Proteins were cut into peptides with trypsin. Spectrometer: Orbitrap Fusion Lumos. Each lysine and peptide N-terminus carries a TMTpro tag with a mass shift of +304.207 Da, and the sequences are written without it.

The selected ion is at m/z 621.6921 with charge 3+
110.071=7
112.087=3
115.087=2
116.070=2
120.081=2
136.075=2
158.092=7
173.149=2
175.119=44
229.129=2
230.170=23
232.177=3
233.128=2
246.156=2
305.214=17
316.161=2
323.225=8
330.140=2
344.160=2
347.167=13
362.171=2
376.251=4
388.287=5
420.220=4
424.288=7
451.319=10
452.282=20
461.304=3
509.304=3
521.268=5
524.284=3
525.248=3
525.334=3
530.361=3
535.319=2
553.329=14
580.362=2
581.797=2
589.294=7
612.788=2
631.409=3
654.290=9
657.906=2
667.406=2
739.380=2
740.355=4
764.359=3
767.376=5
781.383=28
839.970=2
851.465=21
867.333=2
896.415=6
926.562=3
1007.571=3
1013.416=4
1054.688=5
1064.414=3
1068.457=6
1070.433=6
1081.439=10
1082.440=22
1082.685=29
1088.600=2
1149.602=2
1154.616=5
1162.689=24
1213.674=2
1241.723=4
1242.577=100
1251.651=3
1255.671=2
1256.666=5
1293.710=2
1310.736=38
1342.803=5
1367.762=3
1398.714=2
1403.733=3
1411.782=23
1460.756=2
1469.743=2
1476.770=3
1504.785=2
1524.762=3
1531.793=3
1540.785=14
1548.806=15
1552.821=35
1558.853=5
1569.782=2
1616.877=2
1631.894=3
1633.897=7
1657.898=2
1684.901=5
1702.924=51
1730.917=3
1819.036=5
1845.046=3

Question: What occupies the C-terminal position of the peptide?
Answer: Arginine, R.

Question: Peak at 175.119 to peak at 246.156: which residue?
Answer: The gap equals 71.037 and corresponds to alanine (A), which has a residue mass of 71.037.

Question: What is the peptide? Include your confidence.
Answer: FTPKPYTSSAR, high, 99%

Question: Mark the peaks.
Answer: imm R-NH3 at 112.087, imm F at 120.081, imm Y at 136.075, y1-NH3 at 158.092, y1 at 175.119, y2-NH3 at 229.129, y2 at 246.156, cleaved tag at 305.214, y3-NH3 at 316.161, int PYT-H2O at 344.160, int PYT at 362.171, y4 at 420.220, a1 at 424.288, b1 at 452.282, y5 at 521.268, a2 at 525.334, b2-H2O at 535.319, b2 at 553.329, int TPK at 631.409, y7-NH3 at 764.359, y7 at 781.383, a4 at 1054.688, b4 at 1082.685, y8 at 1213.674, y9-NH3 at 1293.710, y9 at 1310.736, b6 at 1342.803, y10 at 1411.782

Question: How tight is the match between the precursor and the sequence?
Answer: Calculated m/z: 621.6922; error: -0.1 ppm.

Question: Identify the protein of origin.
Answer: Tight junction protein 1 (Tjp1, P39447), residues 1524 to 1534.